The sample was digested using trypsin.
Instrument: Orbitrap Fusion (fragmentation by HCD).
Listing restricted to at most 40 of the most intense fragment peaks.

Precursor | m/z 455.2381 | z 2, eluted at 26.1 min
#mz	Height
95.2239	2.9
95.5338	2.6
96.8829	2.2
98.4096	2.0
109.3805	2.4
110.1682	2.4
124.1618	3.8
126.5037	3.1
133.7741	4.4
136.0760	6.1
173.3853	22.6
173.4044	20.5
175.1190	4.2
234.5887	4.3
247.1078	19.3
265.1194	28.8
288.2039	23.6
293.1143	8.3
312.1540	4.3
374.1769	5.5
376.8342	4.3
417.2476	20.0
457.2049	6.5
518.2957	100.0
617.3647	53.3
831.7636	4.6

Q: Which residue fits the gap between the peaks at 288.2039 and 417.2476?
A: For a gap of 129.0437, the match is glutamate (E), with residue mass 129.0426.

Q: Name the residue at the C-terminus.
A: R = arginine.

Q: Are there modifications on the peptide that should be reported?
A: No reportable modification.

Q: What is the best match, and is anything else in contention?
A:
1. EYVTELR	99%

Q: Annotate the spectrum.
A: y4 = 518.2957, y5 = 617.3647, a2 = 265.1194, y2 = 288.2039, y3 = 417.2476, b2 = 293.1143, imm. Y = 136.0760, b3-H2O = 374.1769, y1 = 175.1190

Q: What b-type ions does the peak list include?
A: b2.

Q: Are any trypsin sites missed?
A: There are none.

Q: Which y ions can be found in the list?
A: y1, y2, y3, y4 and y5.

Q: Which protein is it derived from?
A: Aspartyl/glutamyl-tRNA(Asn/Gln) amidotransferase subunit B (gatB, A0A0D8FYL8), residues 179 to 185.